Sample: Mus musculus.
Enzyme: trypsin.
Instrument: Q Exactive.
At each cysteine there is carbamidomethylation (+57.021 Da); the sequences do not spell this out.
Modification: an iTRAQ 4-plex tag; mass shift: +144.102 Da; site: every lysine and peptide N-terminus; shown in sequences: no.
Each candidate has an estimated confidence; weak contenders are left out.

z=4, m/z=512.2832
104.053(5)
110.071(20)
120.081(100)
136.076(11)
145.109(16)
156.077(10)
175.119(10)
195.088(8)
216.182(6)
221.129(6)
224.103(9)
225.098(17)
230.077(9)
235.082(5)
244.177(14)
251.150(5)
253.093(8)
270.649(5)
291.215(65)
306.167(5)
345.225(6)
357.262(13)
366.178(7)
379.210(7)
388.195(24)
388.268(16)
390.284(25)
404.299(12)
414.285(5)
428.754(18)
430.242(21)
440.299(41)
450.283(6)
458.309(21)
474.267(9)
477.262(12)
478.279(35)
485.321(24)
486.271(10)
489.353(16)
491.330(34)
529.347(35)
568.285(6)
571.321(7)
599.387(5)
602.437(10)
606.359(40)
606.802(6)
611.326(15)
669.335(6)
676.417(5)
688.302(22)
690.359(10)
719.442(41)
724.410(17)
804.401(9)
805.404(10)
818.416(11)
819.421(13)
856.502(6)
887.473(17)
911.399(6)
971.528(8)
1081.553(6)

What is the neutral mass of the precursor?
Evaluating 4 × (m/z − 1.00728) gives 2045.104 Da.

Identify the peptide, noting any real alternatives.
#1 VITAFNDGLN(deam)HLDSLK, probability 0.98

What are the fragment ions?
mz,ion
120.081,imm. F
291.215,y1
440.299,b3-H2O
719.442,y5
606.359,y4
529.347,b4
491.330,y3
458.309,b3
110.071,imm. H
428.754,y6++
225.098,internal N(deam)H-CO
887.473,b7-H2O
145.109,whole tag
244.177,b1
357.262,b2
404.299,y2
477.262,y7-H2O++
486.271,y7++
230.077,internal ND
253.093,internal N(deam)H
971.528,y7
366.178,internal LN(deam)H
571.321,y9++
856.502,y6
216.182,a1
251.150,internal HL
676.417,b5

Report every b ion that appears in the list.
b1, b2, b3, b4 and b5.

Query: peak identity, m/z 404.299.
The peak at m/z 404.299 comes from y2, that is, the last 2 residues (LK), charge 1+.